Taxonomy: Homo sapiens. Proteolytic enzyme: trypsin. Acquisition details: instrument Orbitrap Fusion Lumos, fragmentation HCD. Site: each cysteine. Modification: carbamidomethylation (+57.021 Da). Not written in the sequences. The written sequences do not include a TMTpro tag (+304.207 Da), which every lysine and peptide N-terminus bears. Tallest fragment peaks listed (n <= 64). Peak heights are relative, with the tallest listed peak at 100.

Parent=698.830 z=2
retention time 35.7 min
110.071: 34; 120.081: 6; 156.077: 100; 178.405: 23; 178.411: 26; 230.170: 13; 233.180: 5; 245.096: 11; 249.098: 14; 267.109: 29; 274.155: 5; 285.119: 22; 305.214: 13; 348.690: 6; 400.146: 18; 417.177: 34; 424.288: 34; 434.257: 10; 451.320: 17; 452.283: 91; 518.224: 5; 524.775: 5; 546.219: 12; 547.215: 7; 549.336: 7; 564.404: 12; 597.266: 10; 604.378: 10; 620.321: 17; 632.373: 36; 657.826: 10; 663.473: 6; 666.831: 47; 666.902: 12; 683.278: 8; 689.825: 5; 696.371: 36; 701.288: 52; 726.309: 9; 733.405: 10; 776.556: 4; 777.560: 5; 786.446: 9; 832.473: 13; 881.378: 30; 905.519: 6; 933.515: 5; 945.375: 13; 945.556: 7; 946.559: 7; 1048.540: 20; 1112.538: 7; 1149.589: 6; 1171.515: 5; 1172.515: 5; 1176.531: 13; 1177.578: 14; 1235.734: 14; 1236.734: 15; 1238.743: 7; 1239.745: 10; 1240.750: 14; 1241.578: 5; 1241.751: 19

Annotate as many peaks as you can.
156.077 is y1 | 285.119 is y2 | 400.146 is y3 | 547.215 is y4 | 701.288 is y6 | 945.375 is y8 | 452.283 is b1 | 549.336 is b2 | 696.371 is b3 | 1112.538 is b7 | 1241.578 is b8 | 267.109 is y2-H2O | 683.278 is y6-H2O | 881.378 is y8-CH4SO | 632.373 is b3-CH4SO | 786.446 is b5-CH4SO | 933.515 is b6-CH4SO | 1048.540 is b7-CH4SO | 1177.578 is b8-CH4SO | 424.288 is a1 | 666.831 is p-CH4SO++ | 689.825 is p-H2O++ | 245.096 is int. PM(+15.99) | 417.177 is int. PGFD | 546.219 is int. PGFDE | 110.071 is imm H | 120.081 is imm F | 305.214 is cleaved tag

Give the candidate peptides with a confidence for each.
FPM(+15.99)PGFDEH
How sure: 99%

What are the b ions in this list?
b1, b2, b3, b7 and b8.